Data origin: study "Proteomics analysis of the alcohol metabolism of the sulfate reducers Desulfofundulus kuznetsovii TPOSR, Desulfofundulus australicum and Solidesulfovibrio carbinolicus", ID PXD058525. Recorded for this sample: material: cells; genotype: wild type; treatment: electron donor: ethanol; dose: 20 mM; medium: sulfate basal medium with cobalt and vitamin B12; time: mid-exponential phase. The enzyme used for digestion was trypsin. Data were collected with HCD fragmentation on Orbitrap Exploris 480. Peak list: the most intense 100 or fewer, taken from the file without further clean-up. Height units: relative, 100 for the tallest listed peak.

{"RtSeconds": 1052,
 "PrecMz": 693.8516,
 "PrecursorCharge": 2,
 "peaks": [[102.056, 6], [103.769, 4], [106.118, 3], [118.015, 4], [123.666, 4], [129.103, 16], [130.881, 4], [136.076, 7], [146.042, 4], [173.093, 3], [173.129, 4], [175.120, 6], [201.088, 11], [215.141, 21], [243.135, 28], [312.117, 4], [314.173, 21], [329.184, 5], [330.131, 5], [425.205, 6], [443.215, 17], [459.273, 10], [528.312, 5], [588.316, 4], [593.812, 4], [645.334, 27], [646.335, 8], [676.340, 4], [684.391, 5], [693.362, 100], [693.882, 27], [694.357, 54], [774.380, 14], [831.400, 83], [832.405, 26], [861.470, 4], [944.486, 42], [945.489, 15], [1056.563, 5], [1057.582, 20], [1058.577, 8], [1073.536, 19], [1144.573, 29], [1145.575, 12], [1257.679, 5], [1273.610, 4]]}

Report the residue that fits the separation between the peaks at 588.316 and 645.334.
Peak-to-peak difference 57.018; matches glycine (G), residue mass 57.021.

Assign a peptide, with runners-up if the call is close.
LEAELGEGEGQVR (confidence 99%)

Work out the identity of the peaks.
175.12: y1 | 459.27: y4 | 588.32: y5 | 645.33: y6 | 774.38: y7 | 831.40: y8 | 944.49: y9 | 1073.54: y10 | 1144.57: y11 | 1273.61: y12 | 243.14: b2 | 314.17: b3 | 443.22: b4 | 425.21: b4-H2O | 215.14: a2 | 173.09: int. EA-CO | 201.09: int. EA | 330.13: int. EAE | 102.06: E immonium | 646.34: y6 M+1 | 832.41: y8 M+1 | 945.49: y9 M+1 | 1145.58: y11 M+1